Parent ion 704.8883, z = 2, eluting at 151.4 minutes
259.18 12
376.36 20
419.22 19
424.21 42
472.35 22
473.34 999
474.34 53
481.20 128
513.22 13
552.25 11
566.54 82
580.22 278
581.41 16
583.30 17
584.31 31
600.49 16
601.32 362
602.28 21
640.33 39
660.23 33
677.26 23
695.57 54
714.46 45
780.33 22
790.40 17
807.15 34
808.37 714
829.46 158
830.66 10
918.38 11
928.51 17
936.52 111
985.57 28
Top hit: (ac)-SFFGVDIQPK(tmt) [confident]
Elemental formula: C64[13C]4H102N13[15N]O18
Calculated mass: 1407.7601 Da
Explained intensity: 93%
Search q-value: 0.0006
Protein's organism: Paratrimastix pyriformis
Annotated peaks: y2 473.34; b7 808.37; y3 601.32; b5 580.22; y5 829.46; b4 481.20; b8 936.52; y8²⁺ 566.54; y2+i 474.34; y4 714.46; b3 424.21; y9²⁺ 640.33; y3-NH3 584.31; y7 985.57; b6-H2O 677.26; a7 780.33; y3+i 602.28; y1 376.36; b7-H2O 790.40; b5+i 581.41; b8-H2O 918.38; y5+i 830.66

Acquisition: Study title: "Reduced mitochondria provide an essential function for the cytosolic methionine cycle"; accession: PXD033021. Source species: Paratrimastix pyriformis. The sample: material: cells; tmt channels: differential centrifugation subcellular fractions (LOPIT). The digestion used trypsin. MS2 spectra: CID, acquired on Orbitrap Fusion. The fragment scans are low resolution (about ±0.5 m/z).